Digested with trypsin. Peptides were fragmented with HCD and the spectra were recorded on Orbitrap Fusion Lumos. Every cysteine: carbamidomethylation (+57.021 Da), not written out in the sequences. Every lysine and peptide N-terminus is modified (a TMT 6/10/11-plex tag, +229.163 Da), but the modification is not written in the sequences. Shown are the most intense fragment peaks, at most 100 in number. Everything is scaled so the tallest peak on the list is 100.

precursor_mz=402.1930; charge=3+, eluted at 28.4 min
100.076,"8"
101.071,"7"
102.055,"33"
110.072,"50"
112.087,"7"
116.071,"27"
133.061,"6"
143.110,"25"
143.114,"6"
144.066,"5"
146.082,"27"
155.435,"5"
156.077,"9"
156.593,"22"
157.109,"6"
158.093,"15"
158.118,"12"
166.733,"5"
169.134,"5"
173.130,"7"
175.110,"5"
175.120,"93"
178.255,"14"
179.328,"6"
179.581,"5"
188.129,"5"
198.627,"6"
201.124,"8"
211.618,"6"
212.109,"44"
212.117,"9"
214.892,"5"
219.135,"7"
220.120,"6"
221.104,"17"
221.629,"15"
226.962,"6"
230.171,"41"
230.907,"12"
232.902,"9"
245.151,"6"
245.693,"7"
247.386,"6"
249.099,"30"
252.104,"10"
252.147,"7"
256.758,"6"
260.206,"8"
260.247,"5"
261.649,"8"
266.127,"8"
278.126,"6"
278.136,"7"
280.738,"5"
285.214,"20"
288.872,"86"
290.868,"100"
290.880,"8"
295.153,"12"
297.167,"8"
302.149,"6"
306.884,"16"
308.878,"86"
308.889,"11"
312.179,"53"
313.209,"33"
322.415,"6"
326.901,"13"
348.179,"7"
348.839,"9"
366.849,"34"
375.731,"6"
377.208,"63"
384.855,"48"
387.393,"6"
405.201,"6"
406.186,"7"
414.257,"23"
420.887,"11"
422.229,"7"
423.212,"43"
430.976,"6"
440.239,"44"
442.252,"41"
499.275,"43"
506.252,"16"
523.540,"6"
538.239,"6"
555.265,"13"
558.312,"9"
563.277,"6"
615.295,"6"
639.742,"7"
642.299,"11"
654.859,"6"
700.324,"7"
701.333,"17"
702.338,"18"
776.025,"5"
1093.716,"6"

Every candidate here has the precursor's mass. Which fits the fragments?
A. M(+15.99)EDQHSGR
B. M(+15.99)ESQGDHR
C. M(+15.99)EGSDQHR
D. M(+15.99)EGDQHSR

(C)
Per candidate, the matched b and y ions number 3 for A, 5 for B, 10 for C and 5 for D.

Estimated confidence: 99%
Annotated peaks: [(175.12, "y1"), (377.21, "b1"), (312.18, "y2"), (110.07, "imm H"), (212.11, "y3-NH3^2"), (440.24, "y3"), (499.28, "b3-CH4SO"), (423.21, "y3-NH3"), (442.25, "b2-CH4SO"), (230.17, "whole tag"), (102.06, "imm E"), (156.59, "y2^2"), (701.33, "b5-CH4SO"), (506.25, "b2"), (158.09, "y1-NH3"), (555.27, "y4"), (295.15, "y2-NH3"), (642.30, "y5"), (278.14, "y4^2"), (112.09, "imm R-NH3"), (101.07, "imm Q"), (422.23, "y3-H2O"), (538.24, "y4-NH3"), (563.28, "b3"), (157.11, "y1-H2O")]